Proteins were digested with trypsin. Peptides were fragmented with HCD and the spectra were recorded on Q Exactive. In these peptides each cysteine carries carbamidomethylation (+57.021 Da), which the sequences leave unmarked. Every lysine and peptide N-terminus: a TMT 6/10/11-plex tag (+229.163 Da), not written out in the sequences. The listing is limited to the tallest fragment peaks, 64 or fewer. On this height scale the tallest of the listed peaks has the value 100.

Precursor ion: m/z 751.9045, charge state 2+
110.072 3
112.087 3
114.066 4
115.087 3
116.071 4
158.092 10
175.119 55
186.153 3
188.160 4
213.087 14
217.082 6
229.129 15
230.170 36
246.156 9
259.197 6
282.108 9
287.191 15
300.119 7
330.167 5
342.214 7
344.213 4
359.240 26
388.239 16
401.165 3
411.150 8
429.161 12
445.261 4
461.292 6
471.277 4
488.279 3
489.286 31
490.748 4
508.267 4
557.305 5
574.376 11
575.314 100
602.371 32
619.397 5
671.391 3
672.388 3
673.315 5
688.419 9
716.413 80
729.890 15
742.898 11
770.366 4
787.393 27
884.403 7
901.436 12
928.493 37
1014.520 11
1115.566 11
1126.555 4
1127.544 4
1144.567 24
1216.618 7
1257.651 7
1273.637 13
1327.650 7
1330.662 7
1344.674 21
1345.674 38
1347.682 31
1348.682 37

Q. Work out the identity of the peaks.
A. 175.12 y1, 246.16 y2, 359.24 y3, 488.28 y4, 575.31 y5, 787.39 y7, 901.44 y8, 1014.52 y9, 1115.57 y10, 1216.62 y11, 287.19 b1, 388.24 b2, 489.29 b3, 602.37 b4, 716.41 b5, 928.49 b7, 1144.57 b9, 1257.65 b10, 158.09 y1-NH3, 229.13 y2-NH3, 342.21 y3-NH3, 557.31 y5-H2O, 673.32 y6-NH3, 770.37 y7-NH3, 884.40 y8-NH3, 471.28 b3-H2O, 1126.56 b9-H2O, 1127.54 b9-NH3, 259.20 a1, 461.29 a3, 574.38 a4, 688.42 a5, 742.90 p-H2O 2+, 213.09 int PD, 217.08 int SE, 282.11 int PDS-H2O, 300.12 int PDS, 330.17 int SEI, 429.16 int PDSE, 112.09 immonium R-NH3, 230.17 intact tag

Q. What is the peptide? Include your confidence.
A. GTTLNPDSEIAR
Reliability: 0.99

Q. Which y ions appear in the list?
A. y1, y2, y3, y4, y5, y7, y8, y9, y10 and y11.

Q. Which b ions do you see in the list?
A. b1, b2, b3, b4, b5, b7, b9 and b10.

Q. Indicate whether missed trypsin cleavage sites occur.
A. No.

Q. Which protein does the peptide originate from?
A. Cell adhesion molecule CEACAM1 (Ceacam1, P16573), residues 70 to 81.